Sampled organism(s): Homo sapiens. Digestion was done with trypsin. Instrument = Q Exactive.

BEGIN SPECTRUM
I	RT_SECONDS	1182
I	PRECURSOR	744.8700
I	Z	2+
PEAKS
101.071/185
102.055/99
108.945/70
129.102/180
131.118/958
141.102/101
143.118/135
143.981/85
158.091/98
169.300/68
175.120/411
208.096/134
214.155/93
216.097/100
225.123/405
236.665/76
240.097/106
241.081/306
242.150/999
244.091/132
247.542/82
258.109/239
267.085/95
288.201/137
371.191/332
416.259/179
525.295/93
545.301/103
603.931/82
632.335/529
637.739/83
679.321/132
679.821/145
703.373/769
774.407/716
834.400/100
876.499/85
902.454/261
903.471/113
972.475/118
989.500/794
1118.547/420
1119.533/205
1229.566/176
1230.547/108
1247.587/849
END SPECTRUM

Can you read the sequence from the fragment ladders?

Precursor m/z = 744.8700, charge = 2+, neutral mass = 1487.725 Da.

Here is the y series, read from the C-terminus and starting from water plus a proton (19.018):
y1 175.120: +156.102 = R
y2 288.201: +113.081 = L/I
y3 416.259: +128.058 = Q
y4 545.301: +129.042 = E
y5 632.335: +87.034 = S
y6 703.373: +71.038 = A
y7 774.407: +71.034 = A
y8 902.454: +128.047 = Q
y9 989.500: +87.046 = S
y10 1118.547: +129.047 = E
y11 1247.587: +129.040 = E
The whole peptide (MH+) lies 241.15 above the last y ion, matching a gap (could be L/I + Q, in either order)

b series, read from the N-terminus, beginning at a proton (1.007):
b2 242.150: +241.143 = a gap (could be L/I + Q, in either order)
b3 371.191: +129.041 = E

These steps get as far as [241.143]EESQAASEQLR, leaving the gaps open. L is written for L/I.

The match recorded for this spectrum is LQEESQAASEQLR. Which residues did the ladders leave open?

241.143: LQ, 241.143 by calculation
Peptide mass: 1487.722 Da (calculated).

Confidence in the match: very strong
Peak assignments: y1 175.120 | y2 288.201 | y3 416.259 | y4 545.301 | y5 632.335 | y6 703.373 | y7 774.407 | y8 902.454 | y9 989.500 | y10 1118.547 | y11 1247.587 | b2 242.150 | b3 371.191 | y1-NH3 158.091 | y9-NH3 972.475 | y11-H2O 1229.566 | y11-NH3 1230.547 | y12-H2O++ 679.321 | y12-NH3++ 679.821 | b2-NH3 225.123 | a2 214.155 | internal SQ 216.097 | internal QE-H2O 240.097 | internal QE 258.109 | immonium Q 101.071 | immonium E 102.055